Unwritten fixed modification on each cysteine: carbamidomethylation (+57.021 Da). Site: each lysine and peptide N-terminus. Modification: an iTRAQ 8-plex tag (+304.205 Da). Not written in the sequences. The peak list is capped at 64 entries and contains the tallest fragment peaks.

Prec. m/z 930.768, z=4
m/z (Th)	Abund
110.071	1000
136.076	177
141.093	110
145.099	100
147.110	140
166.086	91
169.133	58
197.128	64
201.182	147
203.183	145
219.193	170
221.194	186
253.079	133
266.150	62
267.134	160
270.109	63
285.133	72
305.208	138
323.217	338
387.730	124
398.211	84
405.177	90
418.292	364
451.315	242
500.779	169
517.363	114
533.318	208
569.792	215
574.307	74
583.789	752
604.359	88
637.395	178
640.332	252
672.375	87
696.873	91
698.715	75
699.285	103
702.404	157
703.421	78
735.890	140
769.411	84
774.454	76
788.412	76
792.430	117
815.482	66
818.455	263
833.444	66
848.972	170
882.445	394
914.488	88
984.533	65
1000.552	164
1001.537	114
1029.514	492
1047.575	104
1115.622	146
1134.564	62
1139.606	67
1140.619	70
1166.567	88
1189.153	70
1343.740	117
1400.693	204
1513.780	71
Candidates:
1. LVGEDPSLPSVLLNSHTDVVPVFPEHWK	90%
Molecular formula: C158[13C]14H267N41[15N]2O48 | Monoisotopic mass: 3719.0184 Da | Share of listed intensity explained: 33% | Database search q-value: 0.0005 | From protein: N-acyl-aliphatic-L-amino acid amidohydrolase (C7M84_008825, A0A3R7SS95) | Taxon: Penaeus vannamei
Explained peaks: imm H = 110.071, y3^2 = 387.730, b1 = 418.292, y1 = 451.315, y5^2 = 500.779, b2 = 517.363, y6^2 = 574.307, y2 = 637.395, y8^2 = 672.375, b4 = 703.421, y3 = 774.454, b5 = 818.455, b7-18 = 984.533, y5 = 1000.552, b8 = 1115.622, b19^2 = 1139.606, b20^2 = 1189.153, y8 = 1343.740

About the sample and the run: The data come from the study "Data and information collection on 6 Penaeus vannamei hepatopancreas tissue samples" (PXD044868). This sample is of Penaeus vannamei origin. Sample details: material: hepatopancreas; treatment: white spot syndrome virus infection; time: 12 h post infection. Digestion was done with trypsin. The mass spectrometer was Q Exactive HF.